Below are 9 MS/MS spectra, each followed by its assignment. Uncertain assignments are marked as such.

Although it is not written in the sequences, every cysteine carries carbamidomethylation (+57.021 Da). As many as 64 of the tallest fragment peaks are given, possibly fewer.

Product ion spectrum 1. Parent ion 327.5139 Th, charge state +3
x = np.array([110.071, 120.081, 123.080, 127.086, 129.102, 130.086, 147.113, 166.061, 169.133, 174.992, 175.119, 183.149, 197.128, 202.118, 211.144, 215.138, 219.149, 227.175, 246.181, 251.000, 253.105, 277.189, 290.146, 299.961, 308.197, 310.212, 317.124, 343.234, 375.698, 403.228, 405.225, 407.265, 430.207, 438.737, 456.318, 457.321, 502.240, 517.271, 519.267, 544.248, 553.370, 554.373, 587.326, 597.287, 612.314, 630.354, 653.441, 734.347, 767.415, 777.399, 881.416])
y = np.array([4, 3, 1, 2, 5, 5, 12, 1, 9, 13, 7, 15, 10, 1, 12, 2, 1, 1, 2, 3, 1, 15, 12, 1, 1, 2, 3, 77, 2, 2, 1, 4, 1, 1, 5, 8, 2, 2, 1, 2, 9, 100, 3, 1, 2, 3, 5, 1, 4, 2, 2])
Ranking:
  NVHLNLDR (prob. 90%)
Chemical formula: C41H69N15O13 | Precursor error: -0.1 ppm | Intensity explained: 10%
Marked peaks:
ion	m/z
imm H	110.071
y1	175.119
y3^2	202.118
y2	290.146
y6-NH3^2	375.698
y3	403.228
y4	517.271
y5	630.354
y6	767.415

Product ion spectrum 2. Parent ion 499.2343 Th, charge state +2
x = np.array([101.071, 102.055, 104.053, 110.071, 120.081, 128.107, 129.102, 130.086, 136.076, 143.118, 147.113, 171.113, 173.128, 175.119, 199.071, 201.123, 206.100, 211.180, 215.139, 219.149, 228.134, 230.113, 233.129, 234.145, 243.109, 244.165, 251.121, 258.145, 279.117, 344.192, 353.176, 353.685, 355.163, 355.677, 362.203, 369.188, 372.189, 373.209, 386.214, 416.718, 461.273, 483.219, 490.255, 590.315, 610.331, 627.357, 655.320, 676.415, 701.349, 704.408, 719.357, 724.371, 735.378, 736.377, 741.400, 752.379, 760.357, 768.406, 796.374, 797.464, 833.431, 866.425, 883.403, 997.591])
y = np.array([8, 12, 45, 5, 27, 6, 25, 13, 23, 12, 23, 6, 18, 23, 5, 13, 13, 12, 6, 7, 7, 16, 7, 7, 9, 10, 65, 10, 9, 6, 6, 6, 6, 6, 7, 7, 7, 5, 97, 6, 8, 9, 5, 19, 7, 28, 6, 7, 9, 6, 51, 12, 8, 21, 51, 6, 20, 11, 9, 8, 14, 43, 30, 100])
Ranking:
  MFEEVQSK (prob. 99%)
Chemical formula: C43H68N10O15S | Precursor error: -4.6 ppm | Intensity explained: 35%
Marked peaks:
ion	m/z
imm Q	101.071
imm E	102.055
imm M	104.053
imm F	120.081
y1-H2O	129.102
y1-NH3	130.086
y1	147.113
y2	234.145
a2	251.121
b2	279.117
y3-H2O	344.192
y3	362.203
y4	461.273
y5	590.315
y6-H2O	701.349
y6	719.357
y7	866.425

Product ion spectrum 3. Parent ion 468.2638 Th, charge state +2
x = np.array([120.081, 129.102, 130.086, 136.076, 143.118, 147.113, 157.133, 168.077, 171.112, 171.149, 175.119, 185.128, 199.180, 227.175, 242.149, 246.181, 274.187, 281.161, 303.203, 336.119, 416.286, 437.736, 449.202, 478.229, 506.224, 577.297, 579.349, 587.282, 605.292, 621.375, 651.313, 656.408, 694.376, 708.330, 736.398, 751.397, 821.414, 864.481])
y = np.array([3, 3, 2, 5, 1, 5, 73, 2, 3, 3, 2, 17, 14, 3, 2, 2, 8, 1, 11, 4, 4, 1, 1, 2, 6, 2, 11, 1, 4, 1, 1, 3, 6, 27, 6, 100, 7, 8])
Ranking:
  ALGDYLGVK (prob. 99%)
Chemical formula: C43H70N10O13 | Precursor error: +0.7 ppm | Intensity explained: 73%
Marked peaks:
ion	m/z
y1-H2O	129.102
y1-NH3	130.086
imm Y	136.076
int. LG-CO	143.118
y1	147.113
a2	157.133
int. LG	171.112
b2	185.128
b3	242.149
y2	246.181
y3	303.203
int. GDY	336.119
y4	416.286
int. LGDY	449.202
y5	579.349
y6	694.376
y7	751.397
y8	864.481

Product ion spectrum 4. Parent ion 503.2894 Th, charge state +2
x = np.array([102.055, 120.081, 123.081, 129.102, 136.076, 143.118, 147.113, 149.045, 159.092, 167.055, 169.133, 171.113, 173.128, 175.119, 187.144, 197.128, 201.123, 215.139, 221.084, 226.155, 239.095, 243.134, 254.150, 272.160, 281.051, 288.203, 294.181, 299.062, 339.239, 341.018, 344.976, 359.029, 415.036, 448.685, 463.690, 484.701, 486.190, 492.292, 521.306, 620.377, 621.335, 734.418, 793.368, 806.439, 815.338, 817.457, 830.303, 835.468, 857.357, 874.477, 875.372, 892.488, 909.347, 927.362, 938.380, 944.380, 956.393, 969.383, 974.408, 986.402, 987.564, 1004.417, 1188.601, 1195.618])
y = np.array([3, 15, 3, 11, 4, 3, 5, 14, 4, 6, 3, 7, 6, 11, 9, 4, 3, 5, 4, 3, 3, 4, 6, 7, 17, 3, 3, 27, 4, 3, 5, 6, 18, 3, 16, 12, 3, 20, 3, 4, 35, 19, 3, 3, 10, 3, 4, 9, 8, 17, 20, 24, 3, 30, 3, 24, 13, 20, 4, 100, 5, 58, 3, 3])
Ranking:
  LGTLEGFLR (prob. 50%)
  LGTLEGFIR (prob. 50%)
These differ only by I and L, which have the same mass.
Marked peaks for the leading candidate:
ion	m/z
imm E	102.055
imm F	120.081
a2	143.118
b2	171.113
y1	175.119
b3-H2O	254.150
b3	272.160
y2	288.203
y4	492.292
y5	621.335
y6	734.418
y7-H2O	817.457
y7	835.468
y8-H2O	874.477
y8	892.488

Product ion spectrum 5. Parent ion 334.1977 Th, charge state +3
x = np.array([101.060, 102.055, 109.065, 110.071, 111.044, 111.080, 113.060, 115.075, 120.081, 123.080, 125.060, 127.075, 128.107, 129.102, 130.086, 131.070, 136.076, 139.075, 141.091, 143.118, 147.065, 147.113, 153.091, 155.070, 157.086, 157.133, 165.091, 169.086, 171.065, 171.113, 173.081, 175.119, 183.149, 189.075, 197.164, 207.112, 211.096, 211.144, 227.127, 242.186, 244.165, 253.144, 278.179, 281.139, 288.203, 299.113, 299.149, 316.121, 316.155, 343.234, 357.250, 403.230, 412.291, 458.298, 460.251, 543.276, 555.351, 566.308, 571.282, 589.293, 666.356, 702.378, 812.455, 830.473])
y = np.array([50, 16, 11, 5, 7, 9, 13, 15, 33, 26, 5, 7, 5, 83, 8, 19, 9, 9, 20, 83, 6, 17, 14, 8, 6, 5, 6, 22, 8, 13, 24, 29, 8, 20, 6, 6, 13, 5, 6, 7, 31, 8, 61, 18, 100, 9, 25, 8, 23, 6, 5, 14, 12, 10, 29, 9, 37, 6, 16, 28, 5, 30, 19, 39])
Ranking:
  GLKLEGDLR (prob. 99%)
Chemical formula: C43H77N13O14 | Precursor error: -0.0 ppm | Intensity explained: 35%
Marked peaks:
ion	m/z
imm E	102.055
a2	143.118
b2	171.113
y1	175.119
y2	288.203
y3	403.230
b4	412.291
y4	460.251
y5-H2O	571.282
y5	589.293
y6	702.378
y7-H2O	812.455
y7	830.473

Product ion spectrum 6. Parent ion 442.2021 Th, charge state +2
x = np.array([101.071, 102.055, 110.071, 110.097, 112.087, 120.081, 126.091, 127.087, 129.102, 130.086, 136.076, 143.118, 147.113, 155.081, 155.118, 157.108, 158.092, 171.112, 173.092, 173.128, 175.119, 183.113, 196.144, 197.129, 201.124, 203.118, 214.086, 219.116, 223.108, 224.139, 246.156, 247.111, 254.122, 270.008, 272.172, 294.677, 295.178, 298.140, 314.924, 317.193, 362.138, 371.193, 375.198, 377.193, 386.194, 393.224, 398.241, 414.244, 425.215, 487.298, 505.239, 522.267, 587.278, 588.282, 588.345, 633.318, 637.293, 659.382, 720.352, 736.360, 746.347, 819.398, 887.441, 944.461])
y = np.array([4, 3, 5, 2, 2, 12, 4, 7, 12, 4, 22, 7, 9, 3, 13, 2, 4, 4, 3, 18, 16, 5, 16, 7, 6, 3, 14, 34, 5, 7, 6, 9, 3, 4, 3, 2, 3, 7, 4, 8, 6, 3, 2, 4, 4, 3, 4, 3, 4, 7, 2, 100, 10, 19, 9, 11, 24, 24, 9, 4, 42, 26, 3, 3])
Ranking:
  M[Oxidation]VDPSYR (prob. 99%)
Chemical formula: C37H58N10O13S | Precursor error: -1.0 ppm | Intensity explained: 39%
Marked peaks:
ion	m/z
imm R-NH3	112.087
imm Y	136.076
y1-H2O	157.108
y1-NH3	158.092
y1	175.119
b2-CH4SO	183.113
a2	219.116
b2	247.111
b3-CH4SO	298.140
b3	362.138
y3	425.215
y4-NH3	505.239
y4	522.267
y5	637.293
y6	736.360

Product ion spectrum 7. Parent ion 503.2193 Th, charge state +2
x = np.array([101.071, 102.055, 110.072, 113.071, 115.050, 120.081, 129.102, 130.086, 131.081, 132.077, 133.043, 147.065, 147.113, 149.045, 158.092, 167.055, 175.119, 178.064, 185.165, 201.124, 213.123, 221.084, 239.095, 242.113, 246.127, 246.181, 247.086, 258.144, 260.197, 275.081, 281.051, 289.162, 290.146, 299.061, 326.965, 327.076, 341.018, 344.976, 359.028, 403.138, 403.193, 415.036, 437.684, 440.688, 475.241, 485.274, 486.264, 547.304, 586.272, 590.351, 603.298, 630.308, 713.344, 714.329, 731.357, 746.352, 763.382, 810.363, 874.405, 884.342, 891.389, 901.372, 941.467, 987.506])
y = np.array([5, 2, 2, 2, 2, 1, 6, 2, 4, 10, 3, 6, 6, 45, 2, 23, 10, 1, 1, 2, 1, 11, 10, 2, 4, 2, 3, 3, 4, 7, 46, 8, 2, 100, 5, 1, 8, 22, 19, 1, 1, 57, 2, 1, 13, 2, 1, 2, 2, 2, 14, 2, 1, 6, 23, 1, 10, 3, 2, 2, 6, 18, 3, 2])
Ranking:
  NCQQWNR (prob. 99%)
Chemical formula: C40H60N16O13S | Precursor error: -0.6 ppm | Intensity explained: 18%
Marked peaks:
ion	m/z
imm Q	101.071
imm C(cam)	133.043
y1-NH3	158.092
y1	175.119
a2	247.086
b2	275.081
y2	289.162
b3	403.138
y6-NH3^2	437.684
y3	475.241
y4-NH3	586.272
y4	603.298
y5-NH3	714.329
y5	731.357
y6	891.389

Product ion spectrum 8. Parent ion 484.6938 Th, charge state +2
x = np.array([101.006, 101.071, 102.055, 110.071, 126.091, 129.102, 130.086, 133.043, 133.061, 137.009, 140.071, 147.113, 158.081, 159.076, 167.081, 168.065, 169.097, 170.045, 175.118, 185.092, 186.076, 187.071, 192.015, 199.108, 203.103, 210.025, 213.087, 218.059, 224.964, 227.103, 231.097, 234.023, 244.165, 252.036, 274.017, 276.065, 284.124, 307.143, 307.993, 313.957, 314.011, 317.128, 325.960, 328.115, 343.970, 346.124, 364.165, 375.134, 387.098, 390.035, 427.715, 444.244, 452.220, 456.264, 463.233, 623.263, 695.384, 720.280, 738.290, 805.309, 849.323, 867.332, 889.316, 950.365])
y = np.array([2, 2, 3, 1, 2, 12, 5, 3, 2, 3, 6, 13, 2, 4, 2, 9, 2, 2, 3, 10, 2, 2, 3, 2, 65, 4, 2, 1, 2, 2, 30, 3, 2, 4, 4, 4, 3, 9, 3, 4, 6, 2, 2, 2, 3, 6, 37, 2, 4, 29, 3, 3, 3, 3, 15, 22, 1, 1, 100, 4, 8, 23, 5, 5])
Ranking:
  TEDCVGCK (prob. 99%)
Chemical formula: C36H61N11O16S2 | Precursor error: -0.9 ppm | Intensity explained: 69%
Marked peaks:
ion	m/z
imm E	102.055
y1-H2O	129.102
y1-NH3	130.086
imm C(cam)	133.043
y1	147.113
a2	203.103
b2-H2O	213.087
int. GC	218.059
b2	231.097
int. DC	276.065
y2	307.143
int. CVG	317.128
b3-H2O	328.115
b3	346.124
y3	364.165
int. DCV	375.134
y4	463.233
y5	623.263
y6-H2O	720.280
y6	738.290
y7-H2O	849.323
y7	867.332

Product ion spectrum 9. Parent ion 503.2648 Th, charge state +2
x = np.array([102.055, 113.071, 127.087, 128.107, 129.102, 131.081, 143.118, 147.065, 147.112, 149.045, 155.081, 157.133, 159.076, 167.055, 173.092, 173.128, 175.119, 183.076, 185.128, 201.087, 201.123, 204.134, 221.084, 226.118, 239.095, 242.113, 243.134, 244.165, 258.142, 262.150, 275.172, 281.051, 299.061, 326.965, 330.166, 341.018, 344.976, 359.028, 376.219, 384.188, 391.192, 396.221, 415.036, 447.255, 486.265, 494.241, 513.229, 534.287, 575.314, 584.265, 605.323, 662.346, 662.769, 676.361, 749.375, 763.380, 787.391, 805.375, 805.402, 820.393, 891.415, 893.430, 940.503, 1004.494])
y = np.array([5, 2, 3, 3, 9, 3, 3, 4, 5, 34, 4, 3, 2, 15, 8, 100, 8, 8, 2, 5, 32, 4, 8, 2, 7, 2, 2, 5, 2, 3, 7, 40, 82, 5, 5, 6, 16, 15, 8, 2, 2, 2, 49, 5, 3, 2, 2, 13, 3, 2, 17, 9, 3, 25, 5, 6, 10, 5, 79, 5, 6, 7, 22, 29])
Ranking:
  SIEAASATAGK (prob. 99%)
Chemical formula: C41H72N12O17 | Precursor error: +1.2 ppm | Intensity explained: 41%
Marked peaks:
ion	m/z
imm E	102.055
y1-H2O	129.102
y1	147.112
a2	173.128
b2	201.123
y2	204.134
y3-NH3	258.142
y3	275.172
b3	330.166
y4	376.219
y5	447.255
y6	534.287
y7	605.323
y8	676.361
y9-H2O	787.391
y9	805.402

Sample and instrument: The sample comes from Nicotiana benthamiana. Formaldehyde-fixed leaves; FANS then FAPS of CoilinA-GFP particles, ultracentrifugation; or TurboID biotin labelling with streptavidin enrichment. SDS-PAGE in-gel digestion, C18 StageTips; nanoLC-MS/MS on Exploris 480 (top20 HCD) or Q Exactive HF (top7). The protein sample was treated with trypsin for digestion. Peaks come from MaxQuant's processed lists, in which most multiply charged fragments are given as 1+.